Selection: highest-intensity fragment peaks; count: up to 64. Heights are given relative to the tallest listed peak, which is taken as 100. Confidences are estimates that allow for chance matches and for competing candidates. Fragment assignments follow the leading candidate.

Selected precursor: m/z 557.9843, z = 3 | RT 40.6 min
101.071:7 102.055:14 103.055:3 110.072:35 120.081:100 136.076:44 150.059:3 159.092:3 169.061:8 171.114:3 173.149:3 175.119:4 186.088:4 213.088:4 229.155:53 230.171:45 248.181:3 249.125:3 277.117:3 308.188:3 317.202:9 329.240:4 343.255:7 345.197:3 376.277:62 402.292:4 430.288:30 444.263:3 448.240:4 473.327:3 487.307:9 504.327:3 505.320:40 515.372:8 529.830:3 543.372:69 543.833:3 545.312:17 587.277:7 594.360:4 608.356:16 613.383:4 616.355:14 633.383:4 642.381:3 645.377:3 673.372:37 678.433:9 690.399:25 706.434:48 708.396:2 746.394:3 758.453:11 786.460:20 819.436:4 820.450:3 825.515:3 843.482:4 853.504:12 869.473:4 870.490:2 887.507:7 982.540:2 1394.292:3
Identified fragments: 120.081 immonium F, 543.372 b3, 376.277 y1, 706.434 b4, 230.171 tag ion, 136.076 immonium Y, 505.320 y2, 673.372 y4-NH3, 430.288 b2, 690.399 y4, 102.055 immonium E, 616.355 y3-NH3, 853.504 b5, 317.202 b1, 487.307 y2-H2O, 515.372 a3, 101.071 immonium Q, 186.088 internal-GQ, 819.436 y5, 633.383 y3, 402.292 a2, 308.188 y3-H2O 2+, 249.125 internal-FE-CO, 825.515 a5, 277.117 internal-FE, 982.540 b6
What it could be: {"[+229.1629]-SLLYFEGQEK[+229.1629]": "99%"}
Theoretical neutral mass: 1670.9285 Da
Matched intensity: 69%
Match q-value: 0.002
Taxon: Homo sapiens
Observed mass: 1670.931 Da
Specificity: one end was not made by the enzyme

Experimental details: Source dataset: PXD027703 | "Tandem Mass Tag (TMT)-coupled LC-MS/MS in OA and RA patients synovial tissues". Taxon: Homo sapiens. Recorded for this sample: run type: fraction series; material: synovial tissue; mixed groups: rheumatoid arthritis pools and osteoarthritis pools; extract: high pH reversed-phase peptide fraction. The protease used was trypsin. Recorded with HCD fragmentation (instrument: Q Exactive).